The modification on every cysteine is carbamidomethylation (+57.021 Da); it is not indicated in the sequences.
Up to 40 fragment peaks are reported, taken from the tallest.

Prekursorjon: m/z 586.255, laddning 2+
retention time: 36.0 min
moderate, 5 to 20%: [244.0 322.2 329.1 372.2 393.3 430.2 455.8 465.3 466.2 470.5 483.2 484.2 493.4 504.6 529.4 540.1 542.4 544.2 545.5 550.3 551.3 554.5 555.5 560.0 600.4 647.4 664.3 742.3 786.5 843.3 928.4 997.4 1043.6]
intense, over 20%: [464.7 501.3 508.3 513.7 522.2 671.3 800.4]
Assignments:
322.2 y2 +FR
393.3 y3 +A
508.3 y4 +S(+27.99)
671.3 y5 +Y
800.4 y6 +E
928.4 y7 +Q
464.7 y7^2
1043.6 y8 +D
522.2 y8^2
244.0 b3 +GAD
372.2 b4 +Q
501.3 b5 +E
664.3 b6 +Y
997.4 b9 +S(+27.99)AF
455.8 y7-H2O^2
483.2 b5-H2O
484.2 b5-NH3
First choice: GADQEYS(+27.99)AFR
Confidence: 0.90
Alternatives: nothing close
Mods: formylation on S7
Matched intensity: 64%
Bond coverage: 8 of 9
Precursor neutral mass: 1170.495 Da
Order not shown by the fragments: G1-A2

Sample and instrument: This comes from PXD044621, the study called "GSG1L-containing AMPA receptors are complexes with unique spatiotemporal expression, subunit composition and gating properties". Sample origin: Rattus norvegicus. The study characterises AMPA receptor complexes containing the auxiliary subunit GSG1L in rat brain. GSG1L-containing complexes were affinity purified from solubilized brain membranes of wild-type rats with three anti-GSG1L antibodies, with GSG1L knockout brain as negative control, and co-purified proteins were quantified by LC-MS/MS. Affinity purification from solubilized rat brain membranes; SDS-PAGE, silver stain, lanes cut in two, in-gel trypsin digestion; nano-LC C18 reversed phase, Orbitrap Elite, positive ESI, CID top-10 data-dependent acquisition. Recorded for this sample: material: brain membranes; extract: affinity purified protein complexes, in-gel tryptic digest. The proteins underwent trypsin digestion. Mass spectrometer used: LTQ Orbitrap Elite. Low-resolution MS/MS; allow 0.5 m/z on fragment masses.